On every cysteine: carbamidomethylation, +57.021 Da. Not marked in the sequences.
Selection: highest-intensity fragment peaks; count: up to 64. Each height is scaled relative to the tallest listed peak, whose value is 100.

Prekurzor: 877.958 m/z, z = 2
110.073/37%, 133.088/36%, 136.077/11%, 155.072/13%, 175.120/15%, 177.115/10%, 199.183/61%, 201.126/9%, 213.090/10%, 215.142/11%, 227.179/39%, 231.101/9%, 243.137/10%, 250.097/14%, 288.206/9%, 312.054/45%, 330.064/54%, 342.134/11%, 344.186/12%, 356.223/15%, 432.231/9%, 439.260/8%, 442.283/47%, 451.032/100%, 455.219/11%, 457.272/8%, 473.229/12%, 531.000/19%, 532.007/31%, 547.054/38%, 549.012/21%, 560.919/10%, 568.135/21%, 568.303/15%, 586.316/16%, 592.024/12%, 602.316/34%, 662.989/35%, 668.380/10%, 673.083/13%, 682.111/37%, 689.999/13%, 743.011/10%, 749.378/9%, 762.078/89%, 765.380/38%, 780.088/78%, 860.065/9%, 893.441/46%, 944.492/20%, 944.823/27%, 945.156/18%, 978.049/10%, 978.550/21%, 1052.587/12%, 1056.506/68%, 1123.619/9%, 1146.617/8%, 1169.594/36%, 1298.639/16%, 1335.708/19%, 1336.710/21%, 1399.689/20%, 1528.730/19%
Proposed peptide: LIETELYQYCPGLR
How sure: 99%
Modifications: only the fixed ones | Calculated mass: 1753.8709 Da | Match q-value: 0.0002 | From protein: CCA-adding enzyme (cca, A0AAW9JY30) | Position in protein: 217-230
Assigned peaks: 136.077 imm(Y); 175.120 y1; 199.183 a2; 227.179 b2; 288.206 y2; 344.186 int. IET; 356.223 b3; 439.260 b4-H2O; 442.283 y4; 457.272 b4; 473.229 int. IETE; 568.303 b5-H2O; 586.316 b5; 602.316 y5; 765.380 y6; 893.441 y7; 1056.506 y8; 1169.594 y9; 1298.639 y10; 1399.689 y11; 1528.730 y12

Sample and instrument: Peptides were produced with trypsin as the protease. For these measurements the instrument was Q Exactive HF-X and fragmentation was done by HCD.